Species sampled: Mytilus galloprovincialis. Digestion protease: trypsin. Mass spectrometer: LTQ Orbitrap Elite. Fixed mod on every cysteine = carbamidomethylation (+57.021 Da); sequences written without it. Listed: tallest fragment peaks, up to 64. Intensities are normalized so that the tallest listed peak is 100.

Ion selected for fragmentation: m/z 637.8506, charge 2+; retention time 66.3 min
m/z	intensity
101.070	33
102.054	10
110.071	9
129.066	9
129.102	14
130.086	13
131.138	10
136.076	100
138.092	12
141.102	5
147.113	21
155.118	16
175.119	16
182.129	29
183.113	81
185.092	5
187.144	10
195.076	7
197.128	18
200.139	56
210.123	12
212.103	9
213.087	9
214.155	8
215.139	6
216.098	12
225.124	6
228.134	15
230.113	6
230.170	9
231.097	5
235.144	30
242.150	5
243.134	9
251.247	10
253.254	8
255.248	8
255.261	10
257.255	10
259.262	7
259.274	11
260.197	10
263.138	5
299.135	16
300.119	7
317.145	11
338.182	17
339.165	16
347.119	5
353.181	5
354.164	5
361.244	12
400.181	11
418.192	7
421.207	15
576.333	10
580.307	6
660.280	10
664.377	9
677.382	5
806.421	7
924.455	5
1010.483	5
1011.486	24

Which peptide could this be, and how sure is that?
QVQLETSQTIK (prob. 99%)

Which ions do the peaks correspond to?
200.139 a2, 101.070 a1, 147.113 y1, 338.182 b3-H2O, 299.135 int TSQ-H2O, 339.165 b3-NH3, 228.134 b2, 129.102 y1-H2O, 130.086 y1-NH3, 210.123 b2-H2O, 361.244 y3, 317.145 int TSQ, 102.054 immonium E, 260.197 y2, 576.333 y5, 418.192 int TSQT, 806.421 y7, 580.307 b5-H2O, 677.382 y6

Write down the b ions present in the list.
b2.

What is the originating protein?
Vesicle-associated membrane protein-associated protein A (MGAL_10B083913, A0A8B6H3D0), residues 143 to 153; number of other genes with the same peptide: 1.

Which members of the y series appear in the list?
y1, y2, y3, y5, y6 and y7.

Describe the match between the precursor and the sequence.
Compared with the calculated m/z (637.8512), the error amounts to -0.9 ppm.